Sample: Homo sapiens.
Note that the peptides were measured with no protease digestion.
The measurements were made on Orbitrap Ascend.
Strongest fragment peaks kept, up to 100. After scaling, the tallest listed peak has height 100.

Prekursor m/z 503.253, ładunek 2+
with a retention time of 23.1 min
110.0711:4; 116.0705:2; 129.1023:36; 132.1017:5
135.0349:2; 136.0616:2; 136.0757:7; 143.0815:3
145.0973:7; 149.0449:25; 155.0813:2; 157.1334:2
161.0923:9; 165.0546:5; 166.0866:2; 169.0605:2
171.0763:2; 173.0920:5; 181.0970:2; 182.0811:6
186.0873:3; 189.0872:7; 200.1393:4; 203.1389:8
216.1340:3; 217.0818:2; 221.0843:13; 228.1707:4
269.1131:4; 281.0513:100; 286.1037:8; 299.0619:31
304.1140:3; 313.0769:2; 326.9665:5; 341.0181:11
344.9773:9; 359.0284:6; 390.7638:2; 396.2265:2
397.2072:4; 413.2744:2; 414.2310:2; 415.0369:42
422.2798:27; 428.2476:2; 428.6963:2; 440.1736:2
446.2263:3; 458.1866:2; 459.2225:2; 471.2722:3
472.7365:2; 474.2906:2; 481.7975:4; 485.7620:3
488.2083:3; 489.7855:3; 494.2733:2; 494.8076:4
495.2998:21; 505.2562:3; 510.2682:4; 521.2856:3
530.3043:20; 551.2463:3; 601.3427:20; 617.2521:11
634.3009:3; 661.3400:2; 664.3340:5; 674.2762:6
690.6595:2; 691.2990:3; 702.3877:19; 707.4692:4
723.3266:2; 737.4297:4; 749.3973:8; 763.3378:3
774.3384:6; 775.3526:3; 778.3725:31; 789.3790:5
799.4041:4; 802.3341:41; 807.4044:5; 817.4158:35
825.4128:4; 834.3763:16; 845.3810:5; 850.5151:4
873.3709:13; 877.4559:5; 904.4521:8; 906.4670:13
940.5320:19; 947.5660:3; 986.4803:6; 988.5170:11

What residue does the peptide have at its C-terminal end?
Leucine or isoleucine, L/I.

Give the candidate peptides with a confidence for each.
1. TSDTAGRNAL (prob. 99%)

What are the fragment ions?
- 132.1017: y1
- 161.0923: a2
- 171.0763: b2-18
- 189.0872: b2
- 203.1389: y2
- 286.1037: b3-18
- 304.1140: b3
- 428.6963: b9-18^2
- 458.1866: b5-18
- 530.3043: y5
- 601.3427: y6
- 702.3877: y7
- 799.4041: y8-18
- 817.4158: y8
- 904.4521: y9

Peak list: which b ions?
b2 and b3.

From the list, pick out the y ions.
y1, y2, y5, y6, y7, y8 and y9.